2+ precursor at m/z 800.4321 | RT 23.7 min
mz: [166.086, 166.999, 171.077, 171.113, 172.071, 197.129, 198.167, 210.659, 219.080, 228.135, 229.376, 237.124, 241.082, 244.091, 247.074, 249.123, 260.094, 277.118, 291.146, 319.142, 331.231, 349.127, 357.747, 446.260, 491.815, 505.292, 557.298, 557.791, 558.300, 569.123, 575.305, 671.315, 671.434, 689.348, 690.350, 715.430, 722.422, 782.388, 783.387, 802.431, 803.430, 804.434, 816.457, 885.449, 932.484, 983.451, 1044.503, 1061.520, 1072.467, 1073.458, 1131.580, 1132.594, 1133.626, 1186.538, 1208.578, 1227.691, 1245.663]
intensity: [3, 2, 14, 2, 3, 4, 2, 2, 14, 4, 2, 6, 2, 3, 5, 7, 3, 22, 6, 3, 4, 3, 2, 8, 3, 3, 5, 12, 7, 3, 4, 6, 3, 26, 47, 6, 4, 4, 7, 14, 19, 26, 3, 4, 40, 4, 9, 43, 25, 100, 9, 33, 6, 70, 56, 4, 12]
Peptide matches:
- VAPSLLSADFMHLAK, fairly high, 90%
PTMs: none
Chemical formula: C73H118N18O20S
Calculated mass: 1598.8490 Da
Precursor mass error: +0.4 ppm
Backbone bonds with an ion: 5 of 14
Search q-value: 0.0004
Species: Helicobacter pylori
Neutral mass: 1598.850 Da
Order not shown by the fragments: V1-A2, P3-S4, L6-S7, A8-H12, L13-K15
Fragment ions: b2 171.113, y3 331.231, y10-H2O++ 557.791, y8 932.484, y10 1132.594, y11 1245.663

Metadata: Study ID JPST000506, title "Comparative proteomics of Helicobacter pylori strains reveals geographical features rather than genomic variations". Sample details: organism: Helicobacter pylori. Digest: trypsin.